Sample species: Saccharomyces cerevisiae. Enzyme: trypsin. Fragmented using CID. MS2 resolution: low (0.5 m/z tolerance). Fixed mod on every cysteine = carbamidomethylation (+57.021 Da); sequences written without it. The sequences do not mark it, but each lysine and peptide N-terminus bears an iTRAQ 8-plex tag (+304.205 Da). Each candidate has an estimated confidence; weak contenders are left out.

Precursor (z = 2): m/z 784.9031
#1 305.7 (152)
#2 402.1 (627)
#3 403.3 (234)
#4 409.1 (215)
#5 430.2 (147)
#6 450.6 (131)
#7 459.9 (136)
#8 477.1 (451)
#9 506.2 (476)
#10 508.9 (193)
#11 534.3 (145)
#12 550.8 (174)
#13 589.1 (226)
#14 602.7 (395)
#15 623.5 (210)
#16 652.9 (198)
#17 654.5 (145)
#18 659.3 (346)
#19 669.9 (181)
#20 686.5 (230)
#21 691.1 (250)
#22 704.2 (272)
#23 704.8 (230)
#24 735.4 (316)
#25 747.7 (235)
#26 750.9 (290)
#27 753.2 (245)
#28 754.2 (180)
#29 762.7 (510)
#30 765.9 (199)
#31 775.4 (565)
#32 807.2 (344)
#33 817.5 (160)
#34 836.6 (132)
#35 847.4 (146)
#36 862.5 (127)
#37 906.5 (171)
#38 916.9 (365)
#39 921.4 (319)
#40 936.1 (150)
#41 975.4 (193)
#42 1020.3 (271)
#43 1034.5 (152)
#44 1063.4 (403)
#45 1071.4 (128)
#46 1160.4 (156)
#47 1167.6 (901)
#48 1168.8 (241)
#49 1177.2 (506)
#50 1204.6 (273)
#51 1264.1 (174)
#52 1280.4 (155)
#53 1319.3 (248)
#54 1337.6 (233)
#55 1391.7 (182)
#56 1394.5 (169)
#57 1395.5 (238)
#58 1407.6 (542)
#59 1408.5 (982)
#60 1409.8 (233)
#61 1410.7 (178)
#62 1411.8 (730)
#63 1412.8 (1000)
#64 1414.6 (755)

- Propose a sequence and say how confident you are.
  #1 SNGPFSASDLNR, probability 95%

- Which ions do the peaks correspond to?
  y3 402.1
b2 506.2
y11^2 589.1
p-H2O^2 775.4
b5 807.2
b8-H2O 1034.5
y10 1063.4
y11-NH3 1160.4
b9 1167.6
y11 1177.2
b10 1280.4
b11 1394.5